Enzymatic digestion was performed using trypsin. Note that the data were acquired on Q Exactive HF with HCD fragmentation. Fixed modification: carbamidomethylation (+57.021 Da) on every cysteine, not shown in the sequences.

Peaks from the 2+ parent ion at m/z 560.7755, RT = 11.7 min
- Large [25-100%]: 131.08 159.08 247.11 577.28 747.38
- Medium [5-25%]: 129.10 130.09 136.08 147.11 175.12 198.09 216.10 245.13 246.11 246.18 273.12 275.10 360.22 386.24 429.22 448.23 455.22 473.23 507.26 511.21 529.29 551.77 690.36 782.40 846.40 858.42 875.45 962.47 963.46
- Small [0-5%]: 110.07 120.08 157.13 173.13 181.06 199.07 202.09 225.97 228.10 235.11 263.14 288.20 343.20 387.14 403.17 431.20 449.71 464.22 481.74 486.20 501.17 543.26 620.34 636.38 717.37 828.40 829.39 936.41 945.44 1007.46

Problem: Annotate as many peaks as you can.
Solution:
175.12,y1 +R
288.20,y2 +I
448.23,y3 +C
577.28,y4 +E
690.36,y5 +I
747.38,y6 +G
875.45,y7 +Q
962.47,y8 +S
481.74,y8++
159.08,b2 +SA
246.11,b3 +S
858.42,y7-NH3
429.22,y7-H2O++
945.44,y8-NH3
473.23,y8-NH3++
228.10,b3-H2O
131.08,a2
551.77,precursor-H2O++
198.09,int(SQ-H2O)
216.10,int(SQ)
273.12,int(SQG)
403.17,int(IEC)

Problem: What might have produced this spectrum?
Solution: SASQGIECIR
P(correct): 0.99

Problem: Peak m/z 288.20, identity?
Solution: That's y2 at m/z 288.20, in other words the last 2 residues (IR), charge 1+.

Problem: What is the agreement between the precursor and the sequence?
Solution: Calc. m/z 560.7744, error +2.0 ppm.

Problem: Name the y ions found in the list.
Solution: y1, y2, y3, y4, y5, y6, y7 and y8.

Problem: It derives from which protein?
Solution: Alanine aminotransferase 1 (GPT, A0A8D3CWD9), residues 189 to 198 (shared; other genes: 2).